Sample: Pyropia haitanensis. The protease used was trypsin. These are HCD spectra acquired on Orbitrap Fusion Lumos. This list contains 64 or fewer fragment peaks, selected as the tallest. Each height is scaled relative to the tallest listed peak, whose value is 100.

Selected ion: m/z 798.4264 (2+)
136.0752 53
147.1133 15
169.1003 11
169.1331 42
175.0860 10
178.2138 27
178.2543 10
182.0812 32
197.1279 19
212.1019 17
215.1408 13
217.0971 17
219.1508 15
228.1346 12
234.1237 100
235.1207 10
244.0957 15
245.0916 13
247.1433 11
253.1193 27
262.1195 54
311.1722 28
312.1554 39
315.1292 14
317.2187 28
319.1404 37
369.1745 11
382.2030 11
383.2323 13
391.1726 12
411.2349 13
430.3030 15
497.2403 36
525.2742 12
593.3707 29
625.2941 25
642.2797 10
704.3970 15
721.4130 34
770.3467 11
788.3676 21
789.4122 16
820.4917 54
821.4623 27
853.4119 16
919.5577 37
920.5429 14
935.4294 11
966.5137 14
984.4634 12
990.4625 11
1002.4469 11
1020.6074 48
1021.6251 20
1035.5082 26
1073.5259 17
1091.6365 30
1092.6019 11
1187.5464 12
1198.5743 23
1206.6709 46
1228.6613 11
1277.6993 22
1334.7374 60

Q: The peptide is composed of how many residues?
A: Number of residues: 15.

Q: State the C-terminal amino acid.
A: K = lysine.

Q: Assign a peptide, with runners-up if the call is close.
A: NFGADATVVQYLGLK [99%]

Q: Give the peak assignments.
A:
- y1, 147.1133
- y3, 317.2187
- y4, 430.3030
- y5, 593.3707
- y6, 721.4130
- y7, 820.4917
- y8, 919.5577
- y9, 1020.6074
- y10, 1091.6365
- y11, 1206.6709
- y12, 1277.6993
- y13, 1334.7374
- b2, 262.1195
- b3, 319.1404
- y6-NH3, 704.3970
- b2-NH3, 245.0916
- a2, 234.1237
- prec-H2O²⁺, 789.4122
- internal-VQ, 228.1346
- internal-GADA, 315.1292
- imm. Y, 136.0752

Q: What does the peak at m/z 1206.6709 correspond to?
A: m/z 1206.6709: y11, the last 11 residues (DATVVQYLGLK), charge 1+.

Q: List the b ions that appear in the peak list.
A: b2 and b3.

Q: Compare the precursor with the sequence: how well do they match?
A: The m/z calculates to 798.4250, so the error is +1.7 ppm.

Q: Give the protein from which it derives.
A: Uncharacterized protein (I4F81_002965, A0ACC3BSH6, Pyropia yezoensis), residues 116 to 130.